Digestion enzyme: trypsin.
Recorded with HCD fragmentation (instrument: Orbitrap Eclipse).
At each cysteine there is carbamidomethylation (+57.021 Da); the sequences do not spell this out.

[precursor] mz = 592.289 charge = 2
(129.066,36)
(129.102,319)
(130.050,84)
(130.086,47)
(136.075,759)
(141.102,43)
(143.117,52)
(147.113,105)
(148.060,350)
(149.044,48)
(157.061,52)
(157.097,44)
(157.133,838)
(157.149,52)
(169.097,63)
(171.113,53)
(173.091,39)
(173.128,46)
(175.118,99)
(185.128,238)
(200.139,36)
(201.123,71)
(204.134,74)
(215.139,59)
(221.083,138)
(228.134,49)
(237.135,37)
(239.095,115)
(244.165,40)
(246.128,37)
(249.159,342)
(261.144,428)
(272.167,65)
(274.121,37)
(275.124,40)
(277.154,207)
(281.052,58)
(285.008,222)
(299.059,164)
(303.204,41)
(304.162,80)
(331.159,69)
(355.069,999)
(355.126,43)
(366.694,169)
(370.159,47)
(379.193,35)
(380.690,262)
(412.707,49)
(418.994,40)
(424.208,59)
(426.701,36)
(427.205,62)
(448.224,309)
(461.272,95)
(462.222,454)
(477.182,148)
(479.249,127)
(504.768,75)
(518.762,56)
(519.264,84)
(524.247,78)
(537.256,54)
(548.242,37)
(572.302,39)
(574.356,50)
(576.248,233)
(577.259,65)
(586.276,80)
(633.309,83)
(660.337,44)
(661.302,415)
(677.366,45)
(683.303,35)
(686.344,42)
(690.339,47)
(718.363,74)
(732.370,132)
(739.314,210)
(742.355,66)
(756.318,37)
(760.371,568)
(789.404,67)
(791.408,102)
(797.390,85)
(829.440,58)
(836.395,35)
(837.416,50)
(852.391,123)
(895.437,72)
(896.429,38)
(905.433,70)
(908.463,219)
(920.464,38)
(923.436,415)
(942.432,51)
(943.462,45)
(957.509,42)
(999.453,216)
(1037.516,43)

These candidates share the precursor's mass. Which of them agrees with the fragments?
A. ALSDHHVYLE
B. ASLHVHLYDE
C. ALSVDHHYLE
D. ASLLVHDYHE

Choice A (ALSDHHVYLE). Tally of matched b and y ions: 15 for A, 2 for B, 10 for C and 2 for D.

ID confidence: 0.99
Peak labels:
157.13  a(2)
136.08  Y immonium
760.37  b(7)
462.22  b(8) 2+
261.14  y(2)
661.30  b(6)
923.44  b(8)
148.06  y(1)
249.16  int YL-CO
380.69  b(7) 2+
185.13  b(2)
999.45  y(8)
277.15  int YL
477.18  int SDHH
797.39  y(6)
130.05  y(1)-H2O
633.31  a(6)
524.25  b(5)
895.44  a(8)
201.12  int LS
905.43  b(8)-H2O
331.16  b(6) 2+
742.36  b(7)-H2O
424.21  y(3)
518.76  b(9) 2+
537.26  int HHVY
173.13  int LS-CO
660.34  y(5)
275.12  int HH
244.17  a(3)
237.14  int HV